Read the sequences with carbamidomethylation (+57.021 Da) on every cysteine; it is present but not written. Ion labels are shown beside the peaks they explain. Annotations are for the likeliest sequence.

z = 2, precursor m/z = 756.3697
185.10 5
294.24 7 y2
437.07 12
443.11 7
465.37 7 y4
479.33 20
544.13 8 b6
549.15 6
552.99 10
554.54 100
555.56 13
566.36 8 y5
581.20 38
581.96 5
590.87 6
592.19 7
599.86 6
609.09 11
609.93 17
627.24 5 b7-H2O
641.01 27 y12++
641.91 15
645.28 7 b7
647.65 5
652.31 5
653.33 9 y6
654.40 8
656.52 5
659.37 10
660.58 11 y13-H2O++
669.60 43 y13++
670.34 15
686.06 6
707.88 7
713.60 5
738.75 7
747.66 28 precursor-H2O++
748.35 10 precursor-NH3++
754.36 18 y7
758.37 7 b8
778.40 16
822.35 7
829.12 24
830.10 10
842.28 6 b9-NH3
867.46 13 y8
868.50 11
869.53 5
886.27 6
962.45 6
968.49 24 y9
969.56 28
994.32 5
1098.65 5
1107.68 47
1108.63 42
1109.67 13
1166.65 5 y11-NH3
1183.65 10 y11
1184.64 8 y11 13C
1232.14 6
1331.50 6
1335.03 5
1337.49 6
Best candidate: SSGPSQTLTSTGNFK [99%]
Mods: none
Molecular formula: C63H102N18O25
Calculated monoisotopic mass: 1510.7264 Da
Mass error: -1.0 ppm
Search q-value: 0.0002
Taxon: Homo sapiens
Neutral mass: 1510.725 Da
Cleavage: one end was not made by the enzyme
Order not shown by the fragments: S5-Q6, G12-N13, F14-K15

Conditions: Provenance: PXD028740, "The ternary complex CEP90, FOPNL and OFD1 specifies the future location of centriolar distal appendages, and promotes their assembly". Taxon: Homo sapiens. Recorded for this sample: strain: HEK293 Flp-In T-REx; material: centrosome-nucleus complexes; extract: streptavidin pull-down (BioID). Digestion enzyme: trypsin. Note that the data were acquired on Orbitrap Fusion with CID fragmentation. Fragments were measured at unit resolution, so match them within 0.5 m/z.